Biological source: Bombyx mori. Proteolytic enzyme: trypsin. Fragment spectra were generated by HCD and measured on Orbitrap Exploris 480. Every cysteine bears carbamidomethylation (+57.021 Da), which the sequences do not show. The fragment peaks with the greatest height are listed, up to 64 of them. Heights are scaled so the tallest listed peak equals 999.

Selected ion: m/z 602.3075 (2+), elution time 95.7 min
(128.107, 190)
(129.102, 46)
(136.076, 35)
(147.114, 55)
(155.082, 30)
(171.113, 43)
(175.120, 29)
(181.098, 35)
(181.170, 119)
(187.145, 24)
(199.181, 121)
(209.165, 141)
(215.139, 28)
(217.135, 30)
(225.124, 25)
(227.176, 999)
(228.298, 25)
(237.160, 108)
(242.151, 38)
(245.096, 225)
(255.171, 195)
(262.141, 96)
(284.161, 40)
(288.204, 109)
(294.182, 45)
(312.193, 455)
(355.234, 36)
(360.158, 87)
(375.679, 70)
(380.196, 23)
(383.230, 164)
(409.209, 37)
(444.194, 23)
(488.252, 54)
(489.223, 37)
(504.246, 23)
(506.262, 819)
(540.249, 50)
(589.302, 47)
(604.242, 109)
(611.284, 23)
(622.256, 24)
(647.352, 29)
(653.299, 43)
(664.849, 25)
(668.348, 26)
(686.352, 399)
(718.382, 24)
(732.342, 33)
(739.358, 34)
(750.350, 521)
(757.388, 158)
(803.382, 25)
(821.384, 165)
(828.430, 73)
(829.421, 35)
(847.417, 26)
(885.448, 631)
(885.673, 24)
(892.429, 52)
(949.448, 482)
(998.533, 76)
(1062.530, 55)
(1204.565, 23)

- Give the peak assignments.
  129.102 → y1-H2O
147.114 → y1
171.113 → int. LG
227.176 → a2
237.160 → b2-H2O
242.151 → int. LGA
245.096 → int. PM[Oxidation]
255.171 → b2
262.141 → y2
294.182 → b3-H2O
312.193 → b3
355.234 → a4
360.158 → int. PFD
375.679 → y6 2+
383.230 → b4
409.209 → y3
488.252 → y4-H2O
506.262 → y4
589.302 → y5-CH4SO
604.242 → int. PM[Oxidation]PFD
653.299 → y5
686.352 → y6-CH4SO
732.342 → y6-H2O
750.350 → y6
757.388 → y7-CH4SO
803.382 → y7-H2O
821.384 → y7
828.430 → y8-CH4SO
885.448 → y9-CH4SO
892.429 → y8
949.448 → y9
998.533 → y10-CH4SO
1062.530 → y10

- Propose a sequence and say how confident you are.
  1. [Acetyl]-VLGAAPM[Oxidation]PFDK	very likely, 90%